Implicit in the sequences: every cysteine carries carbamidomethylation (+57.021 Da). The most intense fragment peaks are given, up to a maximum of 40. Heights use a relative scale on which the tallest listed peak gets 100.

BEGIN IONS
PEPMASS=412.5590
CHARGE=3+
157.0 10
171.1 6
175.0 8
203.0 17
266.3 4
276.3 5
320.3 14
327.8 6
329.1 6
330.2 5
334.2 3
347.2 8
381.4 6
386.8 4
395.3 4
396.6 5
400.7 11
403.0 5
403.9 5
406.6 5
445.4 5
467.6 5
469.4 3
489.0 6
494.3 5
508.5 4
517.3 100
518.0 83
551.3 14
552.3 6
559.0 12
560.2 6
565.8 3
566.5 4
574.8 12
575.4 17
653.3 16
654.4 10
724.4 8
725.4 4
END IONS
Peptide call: SDGSKPIGFVTK
Certainty: secure, 99%
Modified residues: none | Calculated monoisotopic mass: 1234.6558 Da | Backbone bonds with an ion: 6 of 11 | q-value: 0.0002 | Protein's organism: Chlamydomonas reinhardtii | Precursor neutral mass: 1234.655 Da | Order taken from the database: S4-K5, P6-I7, F9-K12
Ion assignments:
494.3: y4
551.3: y5
381.4: y7++
489.0: y9++
517.3: y10++
574.8: y11++
203.0: b2
320.3: y9-H2O+++
175.0: a2
552.3: y5 iso1

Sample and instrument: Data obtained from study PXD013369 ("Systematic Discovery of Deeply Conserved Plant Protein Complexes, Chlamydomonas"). The sample material stems from Chlamydomonas reinhardtii. Conditions of this sample: run type: fraction series; strain: UTEX 2337 (cell wall-less); material: whole cells; extract: nuclear extract (CelLytic PN kit); method: size exclusion fractionation (BioSep-SEC-s4000), Orbitrap Fusion; fraction: 27. The proteins underwent trypsin digestion. The fragment scans are low resolution (about ±0.5 m/z).